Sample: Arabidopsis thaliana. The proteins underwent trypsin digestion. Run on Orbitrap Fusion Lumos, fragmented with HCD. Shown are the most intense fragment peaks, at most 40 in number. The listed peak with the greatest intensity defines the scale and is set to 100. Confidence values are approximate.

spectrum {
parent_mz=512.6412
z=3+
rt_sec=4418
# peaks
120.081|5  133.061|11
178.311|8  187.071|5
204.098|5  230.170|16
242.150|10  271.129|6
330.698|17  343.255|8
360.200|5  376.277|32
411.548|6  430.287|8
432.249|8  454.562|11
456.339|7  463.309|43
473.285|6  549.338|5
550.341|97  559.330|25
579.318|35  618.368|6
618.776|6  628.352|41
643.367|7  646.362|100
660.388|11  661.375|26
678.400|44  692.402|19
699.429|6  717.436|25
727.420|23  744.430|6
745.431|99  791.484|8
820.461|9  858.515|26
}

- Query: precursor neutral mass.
  From (m/z − 1.00728) × 3 we get 1534.902 Da.

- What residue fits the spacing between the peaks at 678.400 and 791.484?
  Taking the difference yields 113.084, in agreement with leucine or isoleucine (L/I), residue mass 113.084.

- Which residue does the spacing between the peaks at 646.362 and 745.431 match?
  Spacing 99.069 -> valine (V), residue mass 99.068.

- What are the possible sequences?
  (tmt)-SLESVLQSSK(tmt)
Estimated confidence: firm, 99%
Other possibilities: none

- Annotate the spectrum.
  y1	376.277
y2	463.309
y3	550.341
y4	678.400
y5	791.484
b2	430.287
b3	559.330
b4	646.362
b5	745.431
b6	858.515
y4-H2O	660.388
y4-NH3	661.375
y4-H2O^2+	330.698
b4-H2O	628.352
b5-H2O	727.420
a4	618.368
a5	717.436
int LQ	242.150
tag ion	230.170

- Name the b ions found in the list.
  b2, b3, b4, b5 and b6.

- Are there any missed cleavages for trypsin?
  No missed cleavages.

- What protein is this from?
  CLIP-associated protein (CLASP, Q8RWY6), residues 576 to 585 (not unique: other genes encoding it, 2).

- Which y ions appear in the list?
  y1, y2, y3, y4 and y5.